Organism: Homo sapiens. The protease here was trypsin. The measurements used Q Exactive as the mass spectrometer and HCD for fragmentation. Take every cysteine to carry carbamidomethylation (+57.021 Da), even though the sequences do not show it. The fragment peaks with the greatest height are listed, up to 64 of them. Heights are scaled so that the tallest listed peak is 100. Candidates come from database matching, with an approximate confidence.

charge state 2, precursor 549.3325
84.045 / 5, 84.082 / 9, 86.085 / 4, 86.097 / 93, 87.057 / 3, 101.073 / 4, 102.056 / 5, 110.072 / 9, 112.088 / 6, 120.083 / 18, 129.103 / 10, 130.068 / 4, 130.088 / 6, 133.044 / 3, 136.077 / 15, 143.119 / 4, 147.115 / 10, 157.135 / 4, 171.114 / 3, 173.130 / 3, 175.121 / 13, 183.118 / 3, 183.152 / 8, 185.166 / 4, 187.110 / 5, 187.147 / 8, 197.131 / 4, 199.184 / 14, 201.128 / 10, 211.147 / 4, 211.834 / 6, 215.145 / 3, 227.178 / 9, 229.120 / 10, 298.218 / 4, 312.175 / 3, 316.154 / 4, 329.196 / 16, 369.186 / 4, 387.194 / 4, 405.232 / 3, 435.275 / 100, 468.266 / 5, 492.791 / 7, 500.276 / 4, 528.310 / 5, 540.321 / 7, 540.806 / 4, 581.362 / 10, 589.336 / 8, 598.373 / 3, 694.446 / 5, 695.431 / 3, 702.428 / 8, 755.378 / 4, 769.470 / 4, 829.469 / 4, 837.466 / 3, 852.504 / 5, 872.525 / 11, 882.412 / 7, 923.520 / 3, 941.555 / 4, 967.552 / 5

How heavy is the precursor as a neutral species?
1096.650 Da, where the mass equals 2 times (m/z − 1.00728).

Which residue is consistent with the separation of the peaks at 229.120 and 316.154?
It works out to 87.034, which fits serine (S) (residue mass 87.032).

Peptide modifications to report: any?
No reportable modification.

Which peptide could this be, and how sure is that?
1) LDSALLRPGR: 99%

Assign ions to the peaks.
86.10 = immonium L/I | 112.09 = immonium R-NH3 | 175.12 = y1 | 199.18 = int. LL-CO | 201.13 = a2 | 227.18 = int. LL | 229.12 = b2 | 298.22 = int. ALL | 312.18 = y3-NH3 | 316.15 = b3 | 329.20 = y3 | 369.19 = b4-H2O | 387.19 = b4 | 435.28 = y8^2 | 468.27 = y4-NH3 | 492.79 = y9^2 | 500.28 = b5 | 540.32 = precursor-H2O^2 | 540.81 = precursor-NH3^2 | 581.36 = y5-NH3 | 598.37 = y5 | 694.45 = y6-NH3 | 769.47 = b7 | 852.50 = y8-NH3 | 923.52 = b9 | 967.55 = y9-NH3

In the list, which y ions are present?
y1, y3, y5, y8 and y9.

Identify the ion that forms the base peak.
Identity of m/z 435.275: y8^2 - the last 8 residues (SALLRPGR), charge 2+.